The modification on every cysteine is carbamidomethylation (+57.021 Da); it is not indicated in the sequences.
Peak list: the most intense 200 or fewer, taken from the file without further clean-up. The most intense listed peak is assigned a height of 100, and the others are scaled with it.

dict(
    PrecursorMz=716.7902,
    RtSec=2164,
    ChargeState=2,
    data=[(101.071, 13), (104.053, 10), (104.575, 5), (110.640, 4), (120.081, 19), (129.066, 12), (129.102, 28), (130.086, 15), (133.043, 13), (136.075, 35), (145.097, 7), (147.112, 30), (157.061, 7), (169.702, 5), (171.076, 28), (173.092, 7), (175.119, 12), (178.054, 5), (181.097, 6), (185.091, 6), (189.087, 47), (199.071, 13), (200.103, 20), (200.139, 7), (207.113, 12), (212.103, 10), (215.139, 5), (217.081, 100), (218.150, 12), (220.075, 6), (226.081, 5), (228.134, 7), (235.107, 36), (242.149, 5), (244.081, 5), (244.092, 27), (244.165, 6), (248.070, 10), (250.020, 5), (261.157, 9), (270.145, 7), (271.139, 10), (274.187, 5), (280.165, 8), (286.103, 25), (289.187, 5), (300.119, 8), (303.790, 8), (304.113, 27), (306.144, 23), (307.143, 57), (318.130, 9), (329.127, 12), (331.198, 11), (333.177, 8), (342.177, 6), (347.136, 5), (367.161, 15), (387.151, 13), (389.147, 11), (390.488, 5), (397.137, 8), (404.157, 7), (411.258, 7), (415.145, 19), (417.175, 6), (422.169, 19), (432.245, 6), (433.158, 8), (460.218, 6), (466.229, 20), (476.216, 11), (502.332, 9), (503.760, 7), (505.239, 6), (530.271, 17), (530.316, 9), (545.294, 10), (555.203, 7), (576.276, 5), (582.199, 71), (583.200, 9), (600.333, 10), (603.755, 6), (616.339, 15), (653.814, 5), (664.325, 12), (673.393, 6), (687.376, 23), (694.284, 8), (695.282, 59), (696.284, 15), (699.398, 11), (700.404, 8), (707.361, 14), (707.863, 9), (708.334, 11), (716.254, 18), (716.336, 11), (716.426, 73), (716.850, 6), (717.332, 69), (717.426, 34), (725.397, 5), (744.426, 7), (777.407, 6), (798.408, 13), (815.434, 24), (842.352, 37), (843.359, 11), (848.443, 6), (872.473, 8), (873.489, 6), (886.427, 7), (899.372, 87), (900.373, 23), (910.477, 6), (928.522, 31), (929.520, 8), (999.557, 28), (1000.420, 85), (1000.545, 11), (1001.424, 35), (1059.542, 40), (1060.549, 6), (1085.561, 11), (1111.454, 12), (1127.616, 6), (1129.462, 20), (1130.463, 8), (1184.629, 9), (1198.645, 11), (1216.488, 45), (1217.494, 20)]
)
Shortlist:
  TDSETGFLCDCK (confidence 99%)
PTMs: only the fixed ones
Intensity explained: 46%
Bonds covered: 10 of 11
Precursor neutral mass: 1431.566 Da
Residues whose order the peaks leave open: T1-D2
Assignments: 120.081 [imm F], 129.102 [y1-H2O], 130.086 [y1-NH3], 133.043 [imm C(cam)], 147.112 [y1], 189.087 [a2], 199.071 [b2-H2O], 217.081 [b2], 261.157 [internal-FL], 286.103 [b3-H2O], 300.119 [internal-SET-H2O], 304.113 [b3], 306.144 [internal-TGF], 307.143 [y2], 318.130 [internal-SET], 389.147 [internal-LCD], 404.157 [y3-H2O], 415.145 [b4-H2O], 422.169 [y3], 433.158 [b4], 582.199 [y4], 583.200 [y4 isotope], 695.282 [y5], 696.284 [y5 isotope], 842.352 [y6], 843.359 [y6 isotope], 899.372 [y7], 900.373 [y7 isotope], 1000.420 [y8], 1001.424 [y8 isotope], 1111.454 [y9-H2O], 1129.462 [y9], 1130.463 [y9 isotope], 1216.488 [y10], 1217.494 [y10 isotope]

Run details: The sample originates from Actinia fragacea. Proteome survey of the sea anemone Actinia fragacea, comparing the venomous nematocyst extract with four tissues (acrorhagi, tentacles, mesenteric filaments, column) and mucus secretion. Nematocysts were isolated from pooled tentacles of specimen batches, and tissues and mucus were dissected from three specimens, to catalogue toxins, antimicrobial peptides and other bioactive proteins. Experimental condition: material: nematocysts; extract: SDT buffer protein extract, trypsin digest. Peptides were produced with trypsin as the protease. The instrument in this experiment was Q Exactive HF.